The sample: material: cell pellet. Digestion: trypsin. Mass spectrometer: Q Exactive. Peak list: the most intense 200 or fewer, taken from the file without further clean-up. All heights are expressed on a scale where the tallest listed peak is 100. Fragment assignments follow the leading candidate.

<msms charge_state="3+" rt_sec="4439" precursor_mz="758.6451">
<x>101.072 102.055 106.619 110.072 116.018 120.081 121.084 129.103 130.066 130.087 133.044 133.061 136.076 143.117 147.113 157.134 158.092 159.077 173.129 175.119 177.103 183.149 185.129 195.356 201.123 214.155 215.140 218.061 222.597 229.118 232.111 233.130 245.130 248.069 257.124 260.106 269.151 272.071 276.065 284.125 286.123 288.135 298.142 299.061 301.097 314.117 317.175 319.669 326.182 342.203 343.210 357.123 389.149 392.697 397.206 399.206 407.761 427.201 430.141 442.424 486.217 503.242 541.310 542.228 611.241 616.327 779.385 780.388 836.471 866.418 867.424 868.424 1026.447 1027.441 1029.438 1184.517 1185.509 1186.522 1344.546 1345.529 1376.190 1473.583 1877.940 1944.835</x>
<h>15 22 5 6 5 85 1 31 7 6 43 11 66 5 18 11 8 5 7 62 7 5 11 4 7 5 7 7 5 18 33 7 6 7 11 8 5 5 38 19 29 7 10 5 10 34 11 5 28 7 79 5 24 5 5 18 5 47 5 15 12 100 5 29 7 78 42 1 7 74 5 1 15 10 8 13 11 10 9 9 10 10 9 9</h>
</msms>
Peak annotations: 175.119 y1; 343.210 y3; 503.242 y4; 616.327 y5; 779.385 y6; 866.418 y7; 1026.447 y8; 1184.517 y10; 1344.546 y11; 1473.583 y12; 314.117 b3; 427.201 b4; 542.228 b5; 158.092 y1-NH3; 326.182 y3-NH3; 486.217 y4-NH3; 116.018 a1; 286.123 a3; 399.206 a4; 159.077 internal GT; 201.123 internal LD-CO; 218.061 internal C[+57.0215]G; 229.118 internal LD; 232.111 internal C[+57.0215]V-CO; 248.069 internal C[+57.0215]S; 260.106 internal C[+57.0215]V; 276.065 internal DC[+57.0215]; 342.203 internal LLD; 389.149 internal LDC[+57.0215]; 102.055 imm E; 133.044 imm C(cam); 136.076 imm Y; 780.388 y6 M+1; 867.424 y7 M+1; 868.424 y7 M+2
ID: C[+39.9949]GLLDC[+57.0215]VEC[+57.0215]GTC[+57.0215]SYIC[+57.0215]PAR
Chance of being right: 0.70
Observed mass: 2272.913 Da